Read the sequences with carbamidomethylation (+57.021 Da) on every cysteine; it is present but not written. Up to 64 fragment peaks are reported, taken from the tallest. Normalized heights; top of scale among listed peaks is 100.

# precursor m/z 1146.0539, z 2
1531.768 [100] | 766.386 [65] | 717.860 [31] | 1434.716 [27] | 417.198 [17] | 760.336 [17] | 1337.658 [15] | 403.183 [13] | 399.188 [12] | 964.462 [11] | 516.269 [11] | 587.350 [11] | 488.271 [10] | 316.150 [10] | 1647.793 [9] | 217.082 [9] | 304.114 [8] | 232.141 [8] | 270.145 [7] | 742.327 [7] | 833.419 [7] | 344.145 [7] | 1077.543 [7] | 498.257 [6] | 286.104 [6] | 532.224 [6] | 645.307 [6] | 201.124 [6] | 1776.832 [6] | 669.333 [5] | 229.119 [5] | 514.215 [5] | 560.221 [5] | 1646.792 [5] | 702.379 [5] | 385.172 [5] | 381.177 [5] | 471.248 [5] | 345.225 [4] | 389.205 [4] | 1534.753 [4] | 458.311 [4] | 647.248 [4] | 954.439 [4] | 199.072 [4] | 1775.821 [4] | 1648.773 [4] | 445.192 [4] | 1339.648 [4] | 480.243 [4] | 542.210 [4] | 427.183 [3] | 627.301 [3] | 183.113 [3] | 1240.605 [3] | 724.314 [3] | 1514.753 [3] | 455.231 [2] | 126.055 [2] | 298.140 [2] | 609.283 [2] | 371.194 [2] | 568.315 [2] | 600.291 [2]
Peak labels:
ion	m/z
y2	232.14
y3	345.23
y4	458.31
y5	587.35
y6	702.38
y7	833.42
y8	964.46
y9	1077.54
y10	1240.61
y11	1337.66
y11^2	669.33
y12	1434.72
y12^2	717.86
y13	1531.77
y13^2	766.39
y14	1646.79
y15	1775.82
b2	201.12
b4	417.20
b5	516.27
b6	645.31
b7	760.34
b9	954.44
y13-NH3	1514.75
b2-H2O	183.11
b3-H2O	270.15
b4-H2O	399.19
b5-H2O	498.26
b6-H2O	627.30
b7-H2O	742.33
a4	389.21
a5	488.27
internal SE-H2O	199.07
internal SE	217.08
internal EV	229.12
internal SSE-H2O	286.10
internal SEV-H2O	298.14
internal SSE	304.11
internal SEV	316.15
internal VED	344.15
internal SSEV	403.18
internal SEVE	445.19
internal PPPY	455.23
internal DELL	471.25
internal PPPYL	568.32
y14 M+1	1647.79
y15 M+1	1776.83
Peptide call: LSSEVEDPPPYLMMDELLGR (99%)
Chemical formula: C100H159N23O34S2
Matched intensity: 89%
Bond coverage: 16 of 19
Observed mass: 2290.093 Da
Residues the ladder does not order: L1-S2, S3-E4, G19-R20

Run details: Organism: Homo sapiens. Digestion protease: trypsin. These are HCD spectra.